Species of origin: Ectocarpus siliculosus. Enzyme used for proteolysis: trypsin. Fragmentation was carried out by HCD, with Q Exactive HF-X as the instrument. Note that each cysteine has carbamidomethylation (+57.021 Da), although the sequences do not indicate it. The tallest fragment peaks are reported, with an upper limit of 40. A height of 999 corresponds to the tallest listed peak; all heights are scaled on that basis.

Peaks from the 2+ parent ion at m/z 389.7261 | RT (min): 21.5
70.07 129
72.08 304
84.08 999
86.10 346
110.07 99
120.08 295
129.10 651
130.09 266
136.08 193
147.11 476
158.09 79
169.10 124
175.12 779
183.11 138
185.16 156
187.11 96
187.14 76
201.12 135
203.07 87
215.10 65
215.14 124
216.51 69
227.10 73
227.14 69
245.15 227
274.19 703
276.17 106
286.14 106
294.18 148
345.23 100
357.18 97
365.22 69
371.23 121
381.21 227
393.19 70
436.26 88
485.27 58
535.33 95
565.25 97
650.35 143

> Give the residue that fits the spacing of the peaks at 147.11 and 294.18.
The separation is 147.07, consistent with phenylalanine (F) at residue mass 147.07.

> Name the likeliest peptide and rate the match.
KDAVAFK
Estimated probability: 98%

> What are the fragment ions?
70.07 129 n/a
72.08 304 imm. V
84.08 999 imm. K-NH3
86.10 346 n/a
110.07 99 n/a
120.08 295 imm. F
129.10 651 y(1)-H2O
130.09 266 y(1)-NH3
136.08 193 n/a
147.11 476 y(1)
158.09 79 n/a
169.10 124 n/a
175.12 779 n/a
183.11 138 n/a
185.16 156 n/a
187.11 96 n/a
187.14 76 n/a
201.12 135 n/a
203.07 87 n/a
215.10 65 n/a
215.14 124 n/a
216.51 69 n/a
227.10 73 b(2)-NH3
227.14 69 n/a
245.15 227 n/a
274.19 703 n/a
276.17 106 n/a
286.14 106 int(DAV)
294.18 148 y(2)
345.23 100 n/a
357.18 97 int(DAVA)
365.22 69 y(3)
371.23 121 n/a
381.21 227 precursor-NH3²⁺
393.19 70 n/a
436.26 88 n/a
485.27 58 b(5)
535.33 95 y(5)
565.25 97 n/a
650.35 143 y(6)

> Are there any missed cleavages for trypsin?
1, on the C-terminal side of K1.

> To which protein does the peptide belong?
ATP binding protein, putative (Esi_0077_0111, D8LSY5), residues 19 to 25.